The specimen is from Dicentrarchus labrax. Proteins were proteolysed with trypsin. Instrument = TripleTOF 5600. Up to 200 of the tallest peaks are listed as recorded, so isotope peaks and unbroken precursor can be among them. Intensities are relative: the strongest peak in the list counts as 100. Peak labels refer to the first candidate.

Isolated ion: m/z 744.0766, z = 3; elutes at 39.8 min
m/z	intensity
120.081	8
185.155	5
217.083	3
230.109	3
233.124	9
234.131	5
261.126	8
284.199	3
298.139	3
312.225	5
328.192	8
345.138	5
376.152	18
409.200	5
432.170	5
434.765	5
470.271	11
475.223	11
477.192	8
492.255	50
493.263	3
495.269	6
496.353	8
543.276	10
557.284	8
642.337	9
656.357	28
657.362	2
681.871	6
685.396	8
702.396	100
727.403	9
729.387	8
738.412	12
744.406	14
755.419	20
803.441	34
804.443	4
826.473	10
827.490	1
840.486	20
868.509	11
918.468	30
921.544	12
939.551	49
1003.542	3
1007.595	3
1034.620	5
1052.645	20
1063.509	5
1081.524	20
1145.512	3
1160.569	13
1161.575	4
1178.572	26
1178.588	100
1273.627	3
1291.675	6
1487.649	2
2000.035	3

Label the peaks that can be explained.
492.255 y4 | 702.396 y6 | 803.441 y7 | 918.468 y8 | 1081.524 y9 | 1178.588 y10 | 1291.675 y11 | 738.412 y13(2+) | 328.192 b3 | 557.284 b5 | 656.357 b6 | 755.419 b7 | 868.509 b8 | 939.551 b9 | 1052.645 b10 | 475.223 y4-NH3 | 1063.509 y9-H2O | 1160.569 y10-H2O | 729.387 y13-H2O(2+) | 2000.035 y18-H2O | 921.544 b9-H2O | 1034.620 b10-H2O | 217.083 internal-DT | 284.199 internal-VLA | 345.138 internal-DTQ | 376.152 internal-PYD | 657.362 b6 M+1 | 804.443 y7 M+1 | 1161.575 y10-H2O M+1

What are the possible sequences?
LVDTQVVLALPYDTPIPGYR 99%

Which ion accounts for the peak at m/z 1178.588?
The peak at m/z 1178.588 is the ion y10, which here means the last 10 residues (PYDTPIPGYR), charge 1+.

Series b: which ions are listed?
b3, b5, b6, b7, b8, b9 and b10.

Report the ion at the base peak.
Assignment for m/z 702.396: y6, i.e. the last 6 residues (PIPGYR), charge 1+.

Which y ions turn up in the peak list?
y4, y6, y7, y8, y9, y10, y11 and y13.